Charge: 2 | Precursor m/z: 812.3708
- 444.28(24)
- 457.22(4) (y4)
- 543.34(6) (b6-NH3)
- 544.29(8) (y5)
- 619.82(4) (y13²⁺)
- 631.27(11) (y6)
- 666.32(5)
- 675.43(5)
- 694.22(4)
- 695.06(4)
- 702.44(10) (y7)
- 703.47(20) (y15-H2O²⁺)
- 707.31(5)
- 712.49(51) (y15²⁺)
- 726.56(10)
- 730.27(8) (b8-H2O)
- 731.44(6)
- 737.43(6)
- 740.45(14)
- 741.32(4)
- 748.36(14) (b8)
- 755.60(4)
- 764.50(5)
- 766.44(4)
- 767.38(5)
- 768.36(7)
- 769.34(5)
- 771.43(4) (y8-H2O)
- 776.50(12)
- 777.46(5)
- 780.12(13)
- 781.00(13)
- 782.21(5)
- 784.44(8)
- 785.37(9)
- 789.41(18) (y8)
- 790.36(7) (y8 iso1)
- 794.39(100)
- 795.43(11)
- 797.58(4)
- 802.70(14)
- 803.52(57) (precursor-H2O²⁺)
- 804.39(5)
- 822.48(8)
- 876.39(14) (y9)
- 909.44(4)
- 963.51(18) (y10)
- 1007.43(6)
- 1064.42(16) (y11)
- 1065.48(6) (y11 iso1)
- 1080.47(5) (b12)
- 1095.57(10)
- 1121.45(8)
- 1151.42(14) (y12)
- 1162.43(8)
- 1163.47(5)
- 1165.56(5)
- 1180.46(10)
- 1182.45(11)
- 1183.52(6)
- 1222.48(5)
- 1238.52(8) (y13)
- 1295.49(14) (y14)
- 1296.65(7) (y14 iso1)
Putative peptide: SIQGSSTSSSASSTLSH
Estimated probability: 90%
Other possibilities: n/a
PTMs: none | Share of listed intensity explained: 44% | Backbone bonds with an ion: 12 of 16 | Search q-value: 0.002

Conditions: Sample details: run type: standard; material: synthetic tryptic peptide pool. MS/MS on Orbitrap Fusion ETD, fragmentation by CID. Expect fragment mass errors of up to 0.5 m/z. The sample consists of synthetic peptides.